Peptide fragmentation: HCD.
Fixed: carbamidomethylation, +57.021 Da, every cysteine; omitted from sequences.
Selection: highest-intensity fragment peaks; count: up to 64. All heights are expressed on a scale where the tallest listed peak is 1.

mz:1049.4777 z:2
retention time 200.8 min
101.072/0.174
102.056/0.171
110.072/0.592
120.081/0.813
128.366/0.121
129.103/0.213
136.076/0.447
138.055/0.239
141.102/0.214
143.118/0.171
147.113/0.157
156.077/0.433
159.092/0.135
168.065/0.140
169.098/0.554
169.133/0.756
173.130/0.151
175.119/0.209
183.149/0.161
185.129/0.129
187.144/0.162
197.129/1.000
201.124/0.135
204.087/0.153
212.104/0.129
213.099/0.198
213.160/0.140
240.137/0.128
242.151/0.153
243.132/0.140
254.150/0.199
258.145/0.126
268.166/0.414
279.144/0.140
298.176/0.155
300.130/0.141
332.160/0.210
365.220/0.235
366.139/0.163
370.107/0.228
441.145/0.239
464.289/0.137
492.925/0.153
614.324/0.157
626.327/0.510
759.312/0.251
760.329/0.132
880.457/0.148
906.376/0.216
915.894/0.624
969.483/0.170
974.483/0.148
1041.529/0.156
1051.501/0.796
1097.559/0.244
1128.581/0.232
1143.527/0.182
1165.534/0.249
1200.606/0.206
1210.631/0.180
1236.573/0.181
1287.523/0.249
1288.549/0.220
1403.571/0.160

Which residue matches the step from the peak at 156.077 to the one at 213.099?
The two peaks differ by 57.022; this matches glycine (G), residue mass 57.021.

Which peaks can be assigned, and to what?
{"y1": 156.077, "y2": 213.099, "y3": 300.130, "y7": 759.312, "y8": 906.376, "y16^2": 915.894, "b2": 197.129, "b3": 268.166, "b4": 365.220, "b5": 464.289, "a2": 169.133, "int(LSG-18)": 240.137, "int(LSG)": 258.145, "int(PVT)": 298.176, "immonium E": 102.056, "immonium H": 110.072, "immonium F": 120.081}

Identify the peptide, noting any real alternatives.
* VPAPVTMDSFFFGCELSGH [0.99]

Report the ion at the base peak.
At m/z 197.129 the ion is b2, which denotes the first 2 residues (VP), charge 1+.

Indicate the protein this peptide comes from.
Nucleoplasmin-3 (NPM3, O75607), residues 28 to 46.

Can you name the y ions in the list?
y1, y2, y3, y7, y8 and y16.